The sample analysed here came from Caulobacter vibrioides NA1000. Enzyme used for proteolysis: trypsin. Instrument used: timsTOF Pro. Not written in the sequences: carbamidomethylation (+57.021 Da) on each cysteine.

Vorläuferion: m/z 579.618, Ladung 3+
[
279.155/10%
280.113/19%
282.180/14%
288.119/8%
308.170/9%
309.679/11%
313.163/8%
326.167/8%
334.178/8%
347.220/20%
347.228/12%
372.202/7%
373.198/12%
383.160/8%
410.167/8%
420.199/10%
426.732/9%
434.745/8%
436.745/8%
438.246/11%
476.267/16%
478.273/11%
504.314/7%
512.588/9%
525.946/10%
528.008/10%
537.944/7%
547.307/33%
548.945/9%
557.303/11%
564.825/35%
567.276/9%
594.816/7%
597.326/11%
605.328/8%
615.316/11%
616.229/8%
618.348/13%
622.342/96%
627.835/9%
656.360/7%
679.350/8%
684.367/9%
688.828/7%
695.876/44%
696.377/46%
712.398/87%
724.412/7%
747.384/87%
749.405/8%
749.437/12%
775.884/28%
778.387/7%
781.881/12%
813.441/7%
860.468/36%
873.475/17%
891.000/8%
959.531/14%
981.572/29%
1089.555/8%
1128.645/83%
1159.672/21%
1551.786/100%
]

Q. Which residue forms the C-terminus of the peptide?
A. Arginine, written R.

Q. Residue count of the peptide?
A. It contains 14 residues.

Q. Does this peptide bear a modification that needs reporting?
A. No, nothing to report.

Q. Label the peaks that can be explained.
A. y4+ (478.273); y5++ +H (308.170); y6+ +P (712.398); y7++ +R (434.745); y8+ +L (981.572); y9+ +F (1128.645); y9++ (564.825); y10++ +D (622.342); y11++ +F (695.876); y12++ +C (775.884); y11++ iso1 (696.377)

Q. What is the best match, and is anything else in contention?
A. GECFDFLRPHGFVR - firm

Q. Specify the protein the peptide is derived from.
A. Transglutaminase-like enzyme (CCNA_01672, A0A0H3C8M8), residues 107 to 120.

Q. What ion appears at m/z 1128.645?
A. For m/z 1128.645, the assignment is y9+: the last 9 residues (FLRPHGFVR), charge 1+.

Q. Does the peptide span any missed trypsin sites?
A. Zero.

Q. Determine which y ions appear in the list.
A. y4, y5, y6, y7, y8, y9, y10, y11 and y12.